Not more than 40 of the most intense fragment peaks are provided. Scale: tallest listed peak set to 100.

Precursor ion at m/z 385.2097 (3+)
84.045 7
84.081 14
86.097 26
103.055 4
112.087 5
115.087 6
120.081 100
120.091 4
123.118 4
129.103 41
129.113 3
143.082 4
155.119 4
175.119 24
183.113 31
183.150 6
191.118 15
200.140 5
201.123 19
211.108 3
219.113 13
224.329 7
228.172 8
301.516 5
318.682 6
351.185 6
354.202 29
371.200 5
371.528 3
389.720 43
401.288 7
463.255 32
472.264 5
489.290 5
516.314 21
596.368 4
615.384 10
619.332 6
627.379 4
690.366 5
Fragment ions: y1 175.119 | y4 489.290 | y5²⁺ 318.682 | y6²⁺ 354.202 | y7²⁺ 389.720 | y8²⁺ 463.255 | y4-NH3 472.264 | y5-NH3 619.332 | y6-NH3 690.366 | b2-H2O 211.108 | a2 201.123 | internal AA-CO 115.087 | internal AA 143.082 | internal FA-CO 191.118 | internal FA 219.113 | imm E-H2O 84.045 | imm R-NH3 112.087 | imm F 120.081 | imm R 129.113
Best hit: EVFAAFTGRR
Chance of being right: 99%
Lower-ranked matches: nothing close
Mods: none
Elemental formula: C52H80N16O14
Monoisotopic mass: 1152.6040 Da
Precursor mass error: +2.8 ppm
Cleavages seen: 6 of 9
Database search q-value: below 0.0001
Observed mass: 1152.607 Da

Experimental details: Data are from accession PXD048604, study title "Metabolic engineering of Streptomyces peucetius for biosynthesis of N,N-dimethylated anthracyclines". Source organism: Streptomyces peucetius subsp. caesius. Digestion protease: trypsin. The measurements used Q Exactive HF as the mass spectrometer and HCD for fragmentation.